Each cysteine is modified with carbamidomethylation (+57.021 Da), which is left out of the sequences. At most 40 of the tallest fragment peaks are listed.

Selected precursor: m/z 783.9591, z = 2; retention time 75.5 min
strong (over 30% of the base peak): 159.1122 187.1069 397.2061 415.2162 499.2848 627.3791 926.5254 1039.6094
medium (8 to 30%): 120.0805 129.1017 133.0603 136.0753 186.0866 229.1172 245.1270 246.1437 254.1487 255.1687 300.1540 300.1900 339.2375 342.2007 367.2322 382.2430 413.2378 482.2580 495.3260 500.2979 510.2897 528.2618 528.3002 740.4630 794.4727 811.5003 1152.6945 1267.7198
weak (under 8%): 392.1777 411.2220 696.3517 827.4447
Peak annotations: y1 = 133.06, y2 = 246.14, y5 = 499.28, y6 = 627.38, y7 = 740.46, y8 = 811.50, y9 = 926.53, y10 = 1039.61, y11 = 1152.69, y12 = 1267.72, b2 = 187.11, b3 = 300.19, b4 = 415.22, b5 = 528.30, b8 = 827.44, y2-NH3 = 229.12, y5-NH3 = 482.26, y8-NH3 = 794.47, b4-H2O = 397.21, b5-H2O = 510.29, a2 = 159.11, internal PGV = 254.15, internal IDA = 300.15, internal IKP = 339.24, internal IDL = 342.20, internal PGVI = 367.23, internal KPGV = 382.24, internal LIDA = 413.24
Leading candidate: SVIDLIDAIKPGVIN
How sure: very high, 99%
Formula: C71H123N17O22
Monoisotopic mass: 1565.9029 Da
Precursor mass error: +0.5 ppm
Protein match: Fimbrin-like (LOC116302936, A0A6P8IPB3)
Location: 528-542
Peptide ends: one end was not made by the enzyme
Order not fixed by the main ion series: S1-V2, P11-V13

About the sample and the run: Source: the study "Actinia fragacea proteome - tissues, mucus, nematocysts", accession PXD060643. The sample originates from Actinia fragacea. Conditions of this sample: extract: SDT buffer protein extract, trypsin digest. Cleavage enzyme: trypsin. The experiment used Q Exactive HF as its mass spectrometer.